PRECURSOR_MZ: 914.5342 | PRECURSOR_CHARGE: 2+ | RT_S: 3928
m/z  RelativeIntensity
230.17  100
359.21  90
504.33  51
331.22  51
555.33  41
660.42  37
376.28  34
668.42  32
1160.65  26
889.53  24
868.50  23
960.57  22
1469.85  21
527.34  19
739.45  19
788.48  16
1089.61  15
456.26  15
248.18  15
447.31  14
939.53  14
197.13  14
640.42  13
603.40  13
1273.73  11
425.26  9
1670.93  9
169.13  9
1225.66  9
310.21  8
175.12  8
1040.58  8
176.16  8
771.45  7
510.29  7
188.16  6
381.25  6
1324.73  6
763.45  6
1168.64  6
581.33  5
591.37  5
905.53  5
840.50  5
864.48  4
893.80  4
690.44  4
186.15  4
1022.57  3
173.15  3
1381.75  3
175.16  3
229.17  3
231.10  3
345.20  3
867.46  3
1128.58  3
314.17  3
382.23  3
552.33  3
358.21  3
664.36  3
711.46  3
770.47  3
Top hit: (+229.16)-EPVIAEATQGVGAK(+229.16)
P(correct): 0.99
Alternatives: n/a
Calculated monoisotopic mass: 1827.0508 Da | Share of listed intensity explained: 87% | Backbone bonds with an ion: 13 of 13
Identified fragments: 230.17 [intact tag] | 359.21 [b1] | 504.33 [y3] | 331.22 [a1] | 555.33 [b3] | 660.42 [y5] | 376.28 [y1] | 668.42 [b4] | 1160.65 [y10] | 889.53 [y7] | 868.50 [b6] | 960.57 [y8] | 1469.85 [y13] | 527.34 [a3] | 739.45 [b5] | 788.48 [y6] | 1089.61 [y9] | 456.26 [b2] | 447.31 [y2] | 939.53 [b7] | 197.13 [int PV] | 640.42 [a4] | 603.40 [y4] | 1273.73 [y11] | 169.13 [int PV-CO] | 1225.66 [b10] | 310.21 [int PVI] | 1040.58 [b8] | 771.45 [y6-NH3] | 510.29 [int PVIAE] | 381.25 [int PVIA] | 1324.73 [b11] | 1168.64 [b9] | 581.33 [int PVIAEA] | 905.53 [parent-H2O(2+)] | 840.50 [a6] | 1022.57 [b8-H2O] | 1381.75 [b12] | 314.17 [int IAE] | 711.46 [a5]

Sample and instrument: The sample material stems from Drosophila melanogaster. The sample: run type: fraction series; strain: w1118; material: thorax (skeletal muscle), male; mixed conditions: age 1 week and 8 weeks; fraction: 12. The digest was prepared with trypsin. Which instrument and fragmentation? Orbitrap Fusion and HCD.